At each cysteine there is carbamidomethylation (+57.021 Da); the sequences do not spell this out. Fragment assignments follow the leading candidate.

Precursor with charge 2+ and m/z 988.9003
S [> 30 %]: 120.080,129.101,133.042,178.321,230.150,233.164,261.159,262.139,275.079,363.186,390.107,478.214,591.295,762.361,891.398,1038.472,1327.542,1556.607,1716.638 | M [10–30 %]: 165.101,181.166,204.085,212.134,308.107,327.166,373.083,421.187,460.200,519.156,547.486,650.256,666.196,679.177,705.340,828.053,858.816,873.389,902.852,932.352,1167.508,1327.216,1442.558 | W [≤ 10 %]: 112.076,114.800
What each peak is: y2 +KD at 262.139, y3 +T at 363.186, y4 +D at 478.214, y5 +L at 591.295, y6 +N at 705.340, y7 +G at 762.361, y8 +E at 891.398, y9 +F at 1038.472, y10 +E at 1167.508, y11 +C at 1327.542, y12 +D at 1442.558, y13 +N at 1556.607, y14 +C at 1716.638, y14(2+) at 858.816, y15(2+) +F at 932.352, b2 +IF at 261.159, b3 +C at 421.187, b5 +ND at 650.256, y4-H2O at 460.200, y8-H2O at 873.389, a2 at 233.164, internal TK at 230.150, internal CN at 275.079, internal FC at 308.107, internal CND at 390.107, imm F at 120.080, imm C(cam) at 133.042
Rank 1: IFCNDCEFEGNLDTKD
Certainty: firm
Elemental formula: C82H121N21O32S2; Monoisotopic mass: 1975.7928 Da; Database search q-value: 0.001; Organism: Methanococcus maripaludis; Observed mass: 1975.786 Da; Termini: one end was not made by the enzyme; Stretches of unproven order: K15-D16

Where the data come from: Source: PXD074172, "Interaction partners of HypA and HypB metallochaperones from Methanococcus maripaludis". Species sampled: Methanococcus maripaludis. Sample details: material: Strep-Tactin affinity-purified protein complexes. Digestion enzyme: trypsin. The instrument used was Orbitrap Fusion Lumos.